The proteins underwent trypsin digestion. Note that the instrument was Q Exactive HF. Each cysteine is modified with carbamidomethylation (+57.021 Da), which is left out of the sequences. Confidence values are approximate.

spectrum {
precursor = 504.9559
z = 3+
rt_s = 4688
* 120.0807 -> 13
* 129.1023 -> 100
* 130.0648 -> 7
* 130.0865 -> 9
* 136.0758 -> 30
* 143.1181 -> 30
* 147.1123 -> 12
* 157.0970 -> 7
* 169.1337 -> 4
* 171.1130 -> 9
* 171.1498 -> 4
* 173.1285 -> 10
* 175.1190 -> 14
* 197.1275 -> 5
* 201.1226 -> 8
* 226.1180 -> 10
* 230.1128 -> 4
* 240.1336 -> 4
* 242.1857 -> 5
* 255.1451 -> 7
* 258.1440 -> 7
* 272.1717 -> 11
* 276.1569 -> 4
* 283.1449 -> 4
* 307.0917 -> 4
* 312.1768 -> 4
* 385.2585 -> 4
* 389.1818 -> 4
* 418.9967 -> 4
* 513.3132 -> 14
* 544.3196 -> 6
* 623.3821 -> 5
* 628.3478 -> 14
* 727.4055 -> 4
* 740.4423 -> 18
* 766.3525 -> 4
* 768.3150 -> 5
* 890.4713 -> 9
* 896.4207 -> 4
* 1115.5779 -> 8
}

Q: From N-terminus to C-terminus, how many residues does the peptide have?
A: The peptide has 13 residues.

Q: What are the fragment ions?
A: 175.1190 is y1 +R, 272.1717 is y2 +P, 385.2585 is y3 +I, 513.3132 is y4 +Q, 628.3478 is y5 +D, 727.4055 is y6 +V, 890.4713 is y7 +Y, 1115.5779 is y9 +PQ, 171.1130 is b2 +AV, 623.3821 is b6, 255.1451 is y2-17, 143.1181 is a2, 242.1857 is a3, 389.1818 is internal-PQY, 136.0758 is Imm-Y

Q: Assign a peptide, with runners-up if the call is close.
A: AVVKPQYVDQIPR
Confidence in the match: firm, 99%

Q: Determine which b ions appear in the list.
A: b2 and b6.

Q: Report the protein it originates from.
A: Translation initiation factor RLI1 (RLI1, A0A8H4HSL0), residues 166 to 178.

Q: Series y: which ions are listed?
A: y1, y2, y3, y4, y5, y6, y7 and y9.

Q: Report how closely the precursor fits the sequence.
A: The calculated value is m/z 504.9559, and the resulting error is -0.1 ppm.